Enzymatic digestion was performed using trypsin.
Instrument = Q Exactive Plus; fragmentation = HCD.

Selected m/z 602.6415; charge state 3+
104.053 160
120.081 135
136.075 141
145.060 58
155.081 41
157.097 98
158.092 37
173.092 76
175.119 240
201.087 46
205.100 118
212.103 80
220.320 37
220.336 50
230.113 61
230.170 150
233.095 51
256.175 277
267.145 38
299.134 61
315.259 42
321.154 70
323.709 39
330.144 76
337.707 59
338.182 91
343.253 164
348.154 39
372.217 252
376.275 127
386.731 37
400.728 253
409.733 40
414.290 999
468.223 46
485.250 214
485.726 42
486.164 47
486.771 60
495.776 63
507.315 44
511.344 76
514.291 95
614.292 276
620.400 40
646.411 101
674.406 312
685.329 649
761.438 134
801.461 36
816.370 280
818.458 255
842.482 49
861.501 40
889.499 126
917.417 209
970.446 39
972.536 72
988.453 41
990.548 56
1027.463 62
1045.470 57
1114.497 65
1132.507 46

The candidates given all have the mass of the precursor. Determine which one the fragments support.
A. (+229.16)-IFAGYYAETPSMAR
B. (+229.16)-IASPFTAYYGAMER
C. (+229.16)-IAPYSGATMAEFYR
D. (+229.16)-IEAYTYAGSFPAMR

The answer is C. For the b and y ions, the match counts are 2 for A, 3 for B, 18 for C and 2 for D.

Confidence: firm, 99%
Peak labels: [(175.119, "y1"), (338.182, "y2"), (485.250, "y3"), (614.292, "y4"), (685.329, "y5"), (816.370, "y6"), (917.417, "y7"), (988.453, "y8"), (1045.470, "y9"), (1132.507, "y10"), (343.253, "b1"), (414.290, "b2"), (511.344, "b3"), (674.406, "b4"), (761.438, "b5"), (818.458, "b6"), (889.499, "b7"), (990.548, "b8"), (158.092, "y1-NH3"), (321.154, "y2-NH3"), (468.223, "y3-NH3"), (299.134, "y4-NH3^2+"), (970.446, "y8-H2O"), (485.726, "y8-H2O^2+"), (1027.463, "y9-H2O"), (1114.497, "y10-H2O"), (972.536, "b8-H2O"), (315.259, "a1"), (646.411, "a4"), (861.501, "a7"), (145.060, "internal-SG"), (155.081, "internal-AT-H2O"), (173.092, "internal-AT"), (201.087, "internal-AE"), (205.100, "internal-TM-CO"), (212.103, "internal-GAT-H2O"), (230.113, "internal-GAT"), (233.095, "internal-TM"), (330.144, "internal-PYS-H2O"), (348.154, "internal-PYS"), (104.053, "M immonium"), (120.081, "F immonium"), (136.075, "Y immonium"), (230.170, "cleaved tag")]